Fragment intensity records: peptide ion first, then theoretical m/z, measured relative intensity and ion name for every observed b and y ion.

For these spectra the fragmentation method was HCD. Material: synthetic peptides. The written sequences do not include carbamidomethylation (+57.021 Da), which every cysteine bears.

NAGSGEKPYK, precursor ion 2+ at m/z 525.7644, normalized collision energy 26
147.1128 [10.0] [y1]
186.0873 [50.0] [b2]
243.1088 [8.0] [b3]
310.1761 [2.0] [y2]
330.1408 [8.0] [b4]
404.7136 [3.0] [y7^2]
407.2289 [20.0] [y3]
433.2243 [33.0] [y8^2]
468.7429 [37.0] [y9^2]
516.2049 [4.0] [b6]
535.3239 [8.0] [y4]
644.2998 [3.0] [b7]
664.3665 [2.0] [y5]
721.3879 [22.0] [y6]
808.4199 [26.0] [y7]
865.4414 [100.0] [y8]
904.4159 [5.0] [b9]
936.4785 [5.0] [y9]

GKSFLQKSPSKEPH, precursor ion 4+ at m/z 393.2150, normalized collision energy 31
156.0768 [100.0] [y1]
186.1237 [24.0] [b2]
253.1295 [72.0] [y2]
255.6372 [2.0] [y4^2]
273.1557 [7.0] [b3]
347.6796 [18.0] [y6^2]
382.1721 [9.0] [y3]
384.2120 [3.0] [y10^3]
391.1956 [22.0] [y7^2]
420.2242 [27.0] [b4]
433.2348 [5.0] [y11^3]
438.7505 [9.0] [b8^2]
455.2431 [20.0] [y8^2]
462.2455 [11.0] [y12^3]
487.2769 [3.0] [b9^2]
510.2671 [26.0] [y4]
519.2723 [8.0] [y9^2]
530.7929 [3.0] [b10^2]
533.3082 [9.0] [b5]
575.8144 [23.0] [y10^2]
597.2991 [12.0] [y5]
649.3486 [4.0] [y11^2]
661.3668 [3.0] [b6]
694.3519 [27.0] [y6]
781.3839 [19.0] [y7]
876.4938 [3.0] [b8]
909.4789 [5.0] [y8]

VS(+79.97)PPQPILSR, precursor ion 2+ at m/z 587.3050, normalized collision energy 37
175.1190 [9.0] [y1]
262.1510 [3.0] [y2]
375.2350 [3.0] [y3]
405.7452 [5.0] [y7^2]
454.2716 [12.0] [y8^2]
488.3191 [2.0] [y4]
585.3719 [48.0] [y5]
713.4304 [10.0] [y6]
810.4832 [100.0] [y7]
907.5359 [4.0] [y8]

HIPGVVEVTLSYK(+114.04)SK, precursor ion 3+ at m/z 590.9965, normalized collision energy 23
147.1128 [6.0] [y1]
234.1448 [8.0] [y2]
251.1503 [37.0] [b2]
302.1843 [6.0] [b6^2]
363.6927 [2.0] [y5^2]
366.7056 [28.0] [b7^2]
416.2398 [33.0] [b8^2]
420.2347 [11.0] [y6^2]
466.7636 [47.0] [b9^2]
470.7585 [19.0] [y7^2]
476.2827 [14.0] [y3]
504.2929 [20.0] [b5]
520.2928 [13.0] [y8^2]
523.3057 [7.0] [b10^2]
566.8217 [10.0] [b11^2]
584.8140 [6.0] [y9^2]
603.3613 [21.0] [b6]
639.3461 [48.0] [y4]
726.3781 [100.0] [y5]
732.4039 [57.0] [b7]
760.9196 [54.0] [y13^2]
769.4223 [4.0] [b13^2]
812.9383 [6.0] [b14^2]
817.4616 [4.0] [y14^2]
831.4723 [27.0] [b8]
839.4622 [50.0] [y6]
940.5098 [54.0] [y7]
1039.5782 [10.0] [y8]
1168.6208 [6.0] [y9]

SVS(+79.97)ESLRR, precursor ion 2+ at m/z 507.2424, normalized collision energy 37
175.1190 [100.0] [y1]
187.1077 [18.0] [b2]
266.1717 [42.0] [y4^2]
330.6930 [25.0] [y5^2]
531.3362 [13.0] [y4]
660.3787 [9.0] [y5]
827.3771 [4.0] [y6]

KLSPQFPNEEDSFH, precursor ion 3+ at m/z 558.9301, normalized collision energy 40
156.0768 [100.0] [y1]
242.1863 [9.0] [b2]
277.6685 [3.0] [b5^2]
303.1452 [20.0] [y2]
329.2183 [23.0] [b3]
390.1772 [17.0] [y3]
487.6961 [7.0] [y8^2]
505.2041 [15.0] [y4]
554.3297 [31.0] [b5]
634.2467 [8.0] [y5]
701.3981 [14.0] [b6]
763.2893 [6.0] [y6]
877.3323 [9.0] [y7]
912.4938 [1.0] [b8]
974.3850 [7.0] [y8]

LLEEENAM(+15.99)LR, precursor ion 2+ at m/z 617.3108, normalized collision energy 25
175.1190 [9.0] [y1]
227.1754 [75.0] [b2]
288.2030 [10.0] [y2]
356.2180 [19.0] [b3]
375.1842 [2.0] [y6^2]
435.2384 [14.0] [y3]
439.7055 [2.0] [y7^2]
485.2606 [9.0] [b4]
504.2267 [19.0] [y8^2]
506.2755 [17.0] [y4]
560.7688 [23.0] [y9^2]
614.3032 [5.0] [b5]
620.3185 [29.0] [y5]
728.3461 [2.0] [b6]
749.3610 [32.0] [y6]
799.3832 [2.0] [b7]
878.4036 [51.0] [y7]
946.4186 [1.0] [b8]
1007.4462 [100.0] [y8]
1059.5027 [1.0] [b9]
1120.5303 [7.0] [y9]

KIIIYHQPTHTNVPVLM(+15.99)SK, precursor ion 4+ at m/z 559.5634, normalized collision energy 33
147.1128 [7.0] [y1]
234.1448 [9.0] [y2]
242.1863 [3.0] [b2]
345.6964 [35.0] [y6^2]
355.2704 [3.0] [b3]
381.1802 [11.0] [y3]
384.7420 [8.0] [b6^2]
411.2364 [2.0] [b10^3]
444.9189 [2.0] [b11^3]
448.7713 [9.0] [b7^2]
468.3544 [5.0] [b4]
482.9333 [21.0] [b12^3]
494.2643 [27.0] [y4]
515.9561 [5.0] [b13^3]
535.6119 [2.0] [y14^3]
571.3054 [2.0] [y10^2]
589.9664 [2.0] [y15^3]
593.3327 [15.0] [y5]
616.3510 [6.0] [b10^2]
627.6611 [2.0] [y16^3]
631.4178 [6.0] [b5]
666.8748 [5.0] [b11^2]
670.3556 [10.0] [y12^2]
690.3855 [100.0] [y6]
703.0505 [2.0] [y18^3]
723.8962 [17.0] [b12^2]
768.4767 [15.0] [b6]
773.4304 [6.0] [b13^2]
789.4539 [2.0] [y7]
802.9143 [2.0] [y14^2]
896.5353 [4.0] [b7]
903.4968 [4.0] [y8]
1004.5445 [2.0] [y9]
1094.6357 [2.0] [b9]
1339.7039 [2.0] [y12]

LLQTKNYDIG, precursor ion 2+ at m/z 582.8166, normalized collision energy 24
189.1234 [26.0] [y2]
227.1754 [41.0] [b2]
304.1503 [2.0] [y3]
355.2340 [13.0] [b3]
456.2816 [5.0] [b4]
469.7325 [22.0] [y8^2]
488.7585 [61.0] [b8^2]
526.2745 [6.0] [y9^2]
545.3006 [21.0] [b9^2]
584.3766 [3.0] [b5]
698.4196 [3.0] [b6]
709.3515 [8.0] [y6]
810.3992 [24.0] [y7]
861.4828 [6.0] [b7]
938.4578 [42.0] [y8]
976.5098 [100.0] [b8]
1051.5419 [4.0] [y9]

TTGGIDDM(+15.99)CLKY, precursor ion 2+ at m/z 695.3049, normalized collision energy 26
182.0812 [21.0] [y1]
203.1026 [43.0] [b2]
310.1761 [31.0] [y2]
317.1456 [14.0] [b4]
423.2602 [7.0] [y3]
430.2296 [10.0] [b5]
537.2357 [2.0] [y8^2]
545.2566 [4.0] [b6]
583.2908 [9.0] [y4]
594.2572 [15.0] [y10^2]
644.7811 [15.0] [y11^2]
730.3262 [9.0] [y5]
845.3532 [16.0] [y6]
960.3801 [72.0] [y7]
967.3495 [5.0] [b9]
1073.4642 [13.0] [y8]
1080.4336 [12.0] [b10]
1130.4857 [19.0] [y9]
1187.5071 [100.0] [y10]
1208.5286 [5.0] [b11]
1288.5548 [4.0] [y11]

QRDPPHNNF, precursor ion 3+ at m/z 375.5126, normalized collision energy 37
166.0863 [20.0] [y1]
200.6006 [4.0] [b3^2]
249.1270 [12.0] [b4^2]
285.1670 [8.0] [b2]
297.6534 [6.0] [b5^2]
366.1828 [8.0] [b6^2]
400.1939 [100.0] [b3]
423.2043 [11.0] [b7^2]
480.2257 [22.0] [b8^2]
497.2467 [49.0] [b4]
594.2994 [8.0] [b5]
731.3583 [6.0] [b6]

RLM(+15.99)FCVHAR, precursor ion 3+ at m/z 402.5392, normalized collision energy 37
175.1190 [72.0] [y1]
192.1111 [37.0] [y3^2]
209.1176 [10.0] [b3^2]
241.6453 [2.0] [y4^2]
246.1561 [60.0] [y2]
270.1924 [28.0] [b2]
321.6606 [4.0] [y5^2]
383.2150 [100.0] [y3]
395.1949 [3.0] [y6^2]
417.2278 [41.0] [b3]
482.2834 [42.0] [y4]
564.2963 [13.0] [b4]
642.3140 [20.0] [y5]
724.3269 [4.0] [b5]
789.3824 [5.0] [y6]